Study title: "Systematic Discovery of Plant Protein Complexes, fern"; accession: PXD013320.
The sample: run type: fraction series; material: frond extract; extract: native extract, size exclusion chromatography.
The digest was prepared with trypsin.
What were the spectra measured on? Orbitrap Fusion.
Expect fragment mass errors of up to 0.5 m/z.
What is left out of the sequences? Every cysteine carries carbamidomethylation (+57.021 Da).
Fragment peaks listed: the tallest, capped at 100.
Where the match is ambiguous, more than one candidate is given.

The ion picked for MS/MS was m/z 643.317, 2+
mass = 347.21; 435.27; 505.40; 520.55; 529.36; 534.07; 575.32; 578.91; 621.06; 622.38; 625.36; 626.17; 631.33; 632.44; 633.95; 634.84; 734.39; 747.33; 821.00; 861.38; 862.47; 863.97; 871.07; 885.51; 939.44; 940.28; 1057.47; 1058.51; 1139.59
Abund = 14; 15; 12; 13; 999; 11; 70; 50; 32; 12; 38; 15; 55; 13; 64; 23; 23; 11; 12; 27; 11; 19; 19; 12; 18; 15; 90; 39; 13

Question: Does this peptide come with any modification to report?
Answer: Yes, namely acetylation on the N-terminus.

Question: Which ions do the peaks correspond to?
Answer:
347.21  y3
861.38  y8
1057.47  y10
529.36  y10++
578.91  y11++
939.44  b9
862.47  y8 isotope
1058.51  y10 isotope

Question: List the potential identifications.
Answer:
#1 [Acetyl]-SVPVNDDAVAEK 0.99